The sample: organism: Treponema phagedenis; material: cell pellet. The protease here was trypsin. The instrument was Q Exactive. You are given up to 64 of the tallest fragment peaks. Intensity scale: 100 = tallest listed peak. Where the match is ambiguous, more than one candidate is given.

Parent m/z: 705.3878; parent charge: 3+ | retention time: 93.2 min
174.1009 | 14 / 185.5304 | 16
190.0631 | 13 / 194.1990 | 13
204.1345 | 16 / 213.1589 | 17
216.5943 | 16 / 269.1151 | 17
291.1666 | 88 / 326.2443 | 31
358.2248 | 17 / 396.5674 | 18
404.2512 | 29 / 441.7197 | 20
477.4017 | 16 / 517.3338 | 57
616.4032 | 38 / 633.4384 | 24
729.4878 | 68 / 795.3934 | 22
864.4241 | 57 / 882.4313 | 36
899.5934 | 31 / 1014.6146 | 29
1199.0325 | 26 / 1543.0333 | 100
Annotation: 204.13 = y2 +GK, 291.17 = y3 +S, 404.25 = y4 +L, 517.33 = y5 +L, 616.40 = y6 +V, 729.49 = y7 +L, 899.59 = y9 +GL, 1014.61 = y10 +D, 795.39 = b8, 882.43 = b9 +S, 441.72 = b9(2+), 864.42 = b9-18, 213.16 = internal LV, 326.24 = internal LLV
Best match: LGHTGTLDSFADGLLVLLSGK, 99%
Formula: C95H156N24O30
Calculated monoisotopic mass: 2113.1419 Da
Cleavages seen: 10 of 20
From protein: tRNA pseudouridine synthase B (truB, A0A0B7GYY1)
Protein positions: 36-56
Measured neutral mass: 2113.142 Da